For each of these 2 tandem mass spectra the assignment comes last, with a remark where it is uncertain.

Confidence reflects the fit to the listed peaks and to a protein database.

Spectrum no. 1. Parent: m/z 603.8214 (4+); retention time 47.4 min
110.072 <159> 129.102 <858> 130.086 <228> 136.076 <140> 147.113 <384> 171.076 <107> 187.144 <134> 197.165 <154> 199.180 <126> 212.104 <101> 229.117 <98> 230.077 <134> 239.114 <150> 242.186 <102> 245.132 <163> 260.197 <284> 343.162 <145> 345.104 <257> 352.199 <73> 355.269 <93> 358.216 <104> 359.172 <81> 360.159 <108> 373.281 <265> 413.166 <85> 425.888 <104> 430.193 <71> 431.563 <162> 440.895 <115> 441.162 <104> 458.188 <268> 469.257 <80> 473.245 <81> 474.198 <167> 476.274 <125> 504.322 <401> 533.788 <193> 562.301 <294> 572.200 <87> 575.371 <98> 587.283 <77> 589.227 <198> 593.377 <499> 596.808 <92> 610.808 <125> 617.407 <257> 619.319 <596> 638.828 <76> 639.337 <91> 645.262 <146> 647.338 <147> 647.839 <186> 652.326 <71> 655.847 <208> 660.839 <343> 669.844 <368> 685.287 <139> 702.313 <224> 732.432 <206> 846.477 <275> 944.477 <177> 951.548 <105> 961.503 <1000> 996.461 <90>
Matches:
  IITHPNFNWNTLDNDIMLIK 75%
Fragment annotation:
* 961.503 = y8
* 129.102 = y1-H2O
* 504.322 = y4
* 147.113 = y1
* 260.197 = y2
* 846.477 = y7
* 458.188 = int LDND
* 373.281 = y3
* 617.407 = y5
* 345.104 = int DND
* 130.086 = y1-NH3
* 732.432 = y6
* 944.477 = y8-NH3
* 245.132 = int IM
* 110.072 = imm. H
* 239.114 = int TH
* 343.162 = int LDN
* 187.144 = y3++
* 230.077 = int DN
* 199.180 = a2
* 360.159 = int DIM
* 358.216 = int IML
* 242.186 = y2-H2O
* 212.104 = int PN
* 229.117 = int LD
* 355.269 = y3-H2O
* 359.172 = int PNF
* 473.245 = int DIML
* 352.199 = int ITH

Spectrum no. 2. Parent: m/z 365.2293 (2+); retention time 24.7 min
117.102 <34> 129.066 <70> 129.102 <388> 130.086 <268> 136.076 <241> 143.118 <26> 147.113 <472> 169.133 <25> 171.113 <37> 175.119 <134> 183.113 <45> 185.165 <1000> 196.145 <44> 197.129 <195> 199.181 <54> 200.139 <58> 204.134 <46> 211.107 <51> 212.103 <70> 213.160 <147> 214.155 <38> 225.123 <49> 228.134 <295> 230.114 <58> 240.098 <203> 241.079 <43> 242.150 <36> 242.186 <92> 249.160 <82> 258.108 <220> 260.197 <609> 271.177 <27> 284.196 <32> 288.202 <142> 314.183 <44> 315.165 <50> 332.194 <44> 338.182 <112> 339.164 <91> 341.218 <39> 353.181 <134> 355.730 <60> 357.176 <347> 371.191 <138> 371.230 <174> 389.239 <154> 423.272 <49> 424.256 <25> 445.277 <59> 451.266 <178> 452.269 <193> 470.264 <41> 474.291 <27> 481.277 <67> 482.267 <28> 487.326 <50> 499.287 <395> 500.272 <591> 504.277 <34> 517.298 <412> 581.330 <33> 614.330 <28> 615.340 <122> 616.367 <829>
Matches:
  LVAGLEK 30%
  LAGVELK 15%
  LGIGQ[Deamidated]LK 10%
The fragments do not clearly separate these candidates.
Fragment annotation under the best match:
* 185.165 = a2
* 616.367 = y6
* 500.272 = y5-NH3
* 147.113 = y1
* 517.298 = y5
* 499.287 = y5-H2O
* 129.102 = y1-H2O
* 228.134 = int VAG
* 130.086 = y1-NH3
* 371.230 = y3-H2O
* 389.239 = y3
* 213.160 = b2
* 371.191 = int AGLE
* 129.066 = int AG
* 341.218 = b4
* 171.113 = int VA
* 242.150 = int AGL
* 284.196 = b3
* 143.118 = int VA-CO

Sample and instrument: Protease used: trypsin. Fragment spectra were generated by HCD and measured on Q Exactive.